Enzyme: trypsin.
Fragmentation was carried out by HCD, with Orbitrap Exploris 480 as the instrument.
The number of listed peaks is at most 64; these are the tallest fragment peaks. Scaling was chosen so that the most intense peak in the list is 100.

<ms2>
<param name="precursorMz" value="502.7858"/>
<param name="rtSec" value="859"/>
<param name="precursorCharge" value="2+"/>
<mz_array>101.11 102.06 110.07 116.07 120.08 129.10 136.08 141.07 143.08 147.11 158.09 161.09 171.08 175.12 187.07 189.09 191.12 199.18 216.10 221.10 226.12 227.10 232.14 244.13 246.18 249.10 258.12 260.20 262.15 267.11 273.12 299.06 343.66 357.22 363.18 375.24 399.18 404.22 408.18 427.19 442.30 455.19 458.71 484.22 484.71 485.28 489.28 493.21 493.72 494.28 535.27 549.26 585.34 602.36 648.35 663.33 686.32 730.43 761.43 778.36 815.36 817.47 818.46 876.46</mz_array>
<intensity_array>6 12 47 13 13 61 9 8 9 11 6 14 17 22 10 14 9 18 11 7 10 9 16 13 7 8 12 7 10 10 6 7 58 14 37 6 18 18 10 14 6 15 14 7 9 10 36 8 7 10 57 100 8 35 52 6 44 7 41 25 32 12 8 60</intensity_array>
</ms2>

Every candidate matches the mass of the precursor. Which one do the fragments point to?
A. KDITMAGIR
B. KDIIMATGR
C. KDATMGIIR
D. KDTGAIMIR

B
Matches among the b and y ions: 6 for A, 9 for B, 4 for C and 4 for D.

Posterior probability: 0.90
Peak identities: 175.12 y(1)+, 232.14 y(2)+, 404.22 y(4)+, 535.27 y(5)+, 648.35 y(6)+, 761.43 y(7)+, 876.46 y(8)+, 244.13 b(2)+, 357.22 b(3)+, 158.09 y(1)-NH3+, 226.12 b(2)-H2O+, 227.10 b(2)-NH3+, 101.11 a(1)+
Probably co-isolated: STEHWMGR, charge 2, m/z 502.23; its peaks: 189.09 b(2)+, 363.18 y(3)+, 455.19 b(4)+, 549.26 y(4)+, 686.32 y(5)+, 815.36 y(6)+